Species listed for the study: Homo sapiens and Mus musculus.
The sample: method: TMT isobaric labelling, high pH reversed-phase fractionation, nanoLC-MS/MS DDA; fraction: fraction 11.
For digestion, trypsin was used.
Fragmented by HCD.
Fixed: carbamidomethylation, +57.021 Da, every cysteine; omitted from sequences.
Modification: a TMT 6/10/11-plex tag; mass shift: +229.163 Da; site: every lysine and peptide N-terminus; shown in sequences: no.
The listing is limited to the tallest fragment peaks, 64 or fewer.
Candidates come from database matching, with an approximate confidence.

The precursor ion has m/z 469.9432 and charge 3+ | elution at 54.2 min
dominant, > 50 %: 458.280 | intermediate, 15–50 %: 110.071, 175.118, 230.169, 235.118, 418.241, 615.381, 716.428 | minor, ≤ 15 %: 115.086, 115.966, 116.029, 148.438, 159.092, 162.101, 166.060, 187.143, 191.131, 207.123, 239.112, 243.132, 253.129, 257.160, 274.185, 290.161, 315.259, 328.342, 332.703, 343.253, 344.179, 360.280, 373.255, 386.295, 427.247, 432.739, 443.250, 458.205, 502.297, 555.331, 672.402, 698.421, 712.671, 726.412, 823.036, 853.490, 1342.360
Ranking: {"LDPHTLEVVR": 0.99}
PTMs: only the fixed ones; Precursor mass error: -0.5 ppm; Explained intensity: 83%; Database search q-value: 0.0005; Protein match: Noelin-2 (Olfm2, Q8BM13); Species: Mus musculus; Observed mass: 1406.808 Da; Residues whose order the peaks leave open: none
Ions assigned: Imm-H at 110.071, y1 at 175.118, PH-CO internal at 207.123, intact tag at 230.169, PH internal at 235.118, HT internal at 239.112, LE internal at 243.132, y2-NH3 at 257.160, y2 at 274.185, a1 at 315.259, b1 at 343.253, TLE internal at 344.179, y3 at 373.255, y7-H2O²⁺ at 418.241, y7²⁺ at 427.247, TLEV internal at 443.250, b2 at 458.280, y4 at 502.297, b3 at 555.331, y5 at 615.381, y6-H2O at 698.421, y6 at 716.428, y7 at 853.490